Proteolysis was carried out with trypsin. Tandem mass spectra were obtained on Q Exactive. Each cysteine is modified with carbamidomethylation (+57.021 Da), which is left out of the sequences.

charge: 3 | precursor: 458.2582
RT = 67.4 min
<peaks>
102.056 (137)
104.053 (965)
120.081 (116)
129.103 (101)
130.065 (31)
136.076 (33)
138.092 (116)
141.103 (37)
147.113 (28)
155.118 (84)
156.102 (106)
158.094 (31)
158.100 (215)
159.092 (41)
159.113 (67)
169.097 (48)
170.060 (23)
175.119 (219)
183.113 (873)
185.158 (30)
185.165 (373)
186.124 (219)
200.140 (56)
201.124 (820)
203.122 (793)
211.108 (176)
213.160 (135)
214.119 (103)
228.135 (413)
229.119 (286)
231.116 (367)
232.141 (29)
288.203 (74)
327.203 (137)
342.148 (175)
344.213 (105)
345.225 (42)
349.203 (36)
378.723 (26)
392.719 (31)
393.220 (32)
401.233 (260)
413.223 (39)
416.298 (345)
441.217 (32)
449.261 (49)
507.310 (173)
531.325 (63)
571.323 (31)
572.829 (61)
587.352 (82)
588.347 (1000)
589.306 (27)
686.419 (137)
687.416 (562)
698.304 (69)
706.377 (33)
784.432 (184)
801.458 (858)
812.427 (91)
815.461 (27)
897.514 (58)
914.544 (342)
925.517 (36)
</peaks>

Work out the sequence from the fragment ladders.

The precursor m/z of 458.2582 at charge 3+ translates to a neutral mass of 1371.753 Da.

y ions, from the C-terminus, starting at water plus a proton (19.018):
y1 175.119: +156.101 = R
y2 288.203: +113.084 = L/I
y3 416.298: +128.095 = K
y4 531.325: +115.027 = D
y5 588.347: +57.022 = G
y6 687.416: +99.069 = V
y7 801.458: +114.042 = N
y8 914.544: +113.086 = L/I
From the last y ion to the whole peptide (MH+): 458.22 = a gap, not read here

That gives <458.22>LNVGDKLR; these steps do not settle the rest. Leu and Ile weigh the same, so both are written L.

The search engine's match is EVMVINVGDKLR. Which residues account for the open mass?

458.22: EVMV, 458.220 by calculation
Calculated mass 1371.754 Da; observed 1371.753 Da.

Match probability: 0.99
Ions assigned: y1+ 175.12 | y2+ 288.20 | y3+ 416.30 | y4+ 531.33 | y5+ 588.35 | y6+ 687.42 | y6++ 344.21 | y7+ 801.46 | y7++ 401.23 | y8+ 914.54 | y9++ 507.31 | y10++ 572.83 | b2+ 229.12 | y1-NH3+ 158.09 | y3-NH3++ 200.14 | y5-NH3+ 571.32 | y7-NH3+ 784.43 | y7-NH3++ 392.72 | y8-NH3+ 897.51 | y8-NH3++ 449.26 | b2-H2O+ 211.11 | b3-H2O+ 342.15 | b4-H2O+ 441.22 | a1+ 102.06 | a2+ 201.12 | int(VI-CO) 185.17 | int(NV-CO) 186.12 | int(VM-CO) 203.12 | int(VI) 213.16 | int(NV) 214.12 | int(IN) 228.14 | int(VM) 231.12 | int(VIN) 327.20 | imm M 104.05